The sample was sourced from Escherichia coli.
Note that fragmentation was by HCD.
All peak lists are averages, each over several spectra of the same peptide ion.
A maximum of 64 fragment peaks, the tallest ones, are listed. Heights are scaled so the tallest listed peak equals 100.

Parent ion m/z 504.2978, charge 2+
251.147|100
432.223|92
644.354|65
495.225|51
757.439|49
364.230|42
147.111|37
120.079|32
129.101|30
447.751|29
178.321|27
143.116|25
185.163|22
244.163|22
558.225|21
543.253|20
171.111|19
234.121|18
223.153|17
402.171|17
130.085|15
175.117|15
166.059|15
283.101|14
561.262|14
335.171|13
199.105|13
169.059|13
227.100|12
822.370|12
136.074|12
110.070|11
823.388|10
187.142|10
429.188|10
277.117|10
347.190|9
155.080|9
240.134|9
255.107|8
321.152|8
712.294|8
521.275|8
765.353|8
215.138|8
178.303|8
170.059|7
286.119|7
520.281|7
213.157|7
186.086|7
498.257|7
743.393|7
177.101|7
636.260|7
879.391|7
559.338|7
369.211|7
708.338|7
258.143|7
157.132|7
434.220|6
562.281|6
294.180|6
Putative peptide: LHLPTVAEK - very strong
Mods: none | Molecular formula: C46H78N12O13 | Matched intensity: 37% | Backbone bonds with an ion: 5 of 8
Annotated peaks:
110.070 → imm. H
129.101 → y1-H2O
130.085 → y1-NH3
147.111 → y1
223.153 → a2
251.147 → b2
258.143 → y2-H2O
347.190 → y3
364.230 → b3
369.211 → int PTVA
447.751 → y8^2+
498.257 → int PTVAE
644.354 → y6
757.439 → y7